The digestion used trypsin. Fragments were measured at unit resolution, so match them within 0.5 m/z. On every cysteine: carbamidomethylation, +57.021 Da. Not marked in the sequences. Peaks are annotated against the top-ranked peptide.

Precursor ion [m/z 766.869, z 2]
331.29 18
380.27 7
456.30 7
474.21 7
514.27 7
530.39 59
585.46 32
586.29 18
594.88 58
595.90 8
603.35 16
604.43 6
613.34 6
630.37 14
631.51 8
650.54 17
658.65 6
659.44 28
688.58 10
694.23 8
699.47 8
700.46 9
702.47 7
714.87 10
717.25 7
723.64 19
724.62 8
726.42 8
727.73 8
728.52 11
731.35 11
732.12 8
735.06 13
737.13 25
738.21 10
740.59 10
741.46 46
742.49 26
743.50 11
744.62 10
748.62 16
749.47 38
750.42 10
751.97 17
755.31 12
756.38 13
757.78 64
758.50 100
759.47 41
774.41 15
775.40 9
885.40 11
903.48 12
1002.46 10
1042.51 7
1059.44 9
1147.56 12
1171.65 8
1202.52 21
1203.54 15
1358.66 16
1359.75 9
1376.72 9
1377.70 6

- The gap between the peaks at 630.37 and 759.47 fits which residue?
  With a residue mass of 129.04, glutamate (E) matches the gap of 129.10.

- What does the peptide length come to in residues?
  Peptide length = 14 residues.

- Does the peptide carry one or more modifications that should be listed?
  The answer is no.

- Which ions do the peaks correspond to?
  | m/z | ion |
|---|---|
| 331.29 | y2 +RR |
| 630.37 | y5 +VAE |
| 759.47 | y6 +E |
| 1059.44 | y10 |
| 530.39 | y10^2 |
| 594.88 | y11^2 +E |
| 723.64 | y13^2 +KE |
| 474.21 | b4 |
| 774.41 | b8 |
| 903.48 | b9 +E |
| 1202.52 | b12 +VAE |
| 1358.66 | b13 +R |
| 613.34 | y5-NH3 |
| 741.46 | y6-H2O |
| 1042.51 | y10-NH3 |
| 1171.65 | y11-NH3 |
| 650.54 | y12-H2O^2 |
| 456.30 | b4-H2O |
| 514.27 | b5-NH3 |
| 756.38 | b8-H2O |
| 885.40 | b9-H2O |
| 659.44 | b7 or y12^2 |
| 1002.46 | b10 or y9 |
| 757.78 | precursor-H2O^2 |
| 742.49 | y6-H2O M+1 |
| 775.40 | b8 M+1 |
| 1203.54 | b12 M+1 |
| 1359.75 | b13 M+1 |

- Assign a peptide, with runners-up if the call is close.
  - SKEEGGADEVAERR - near certain, 98%

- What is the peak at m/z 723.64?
  Assignment for m/z 723.64: y13^2, i.e. the last 13 residues (KEEGGADEVAERR), charge 2+.

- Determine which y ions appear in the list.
  y2, y5, y6, y10, y11 and y13.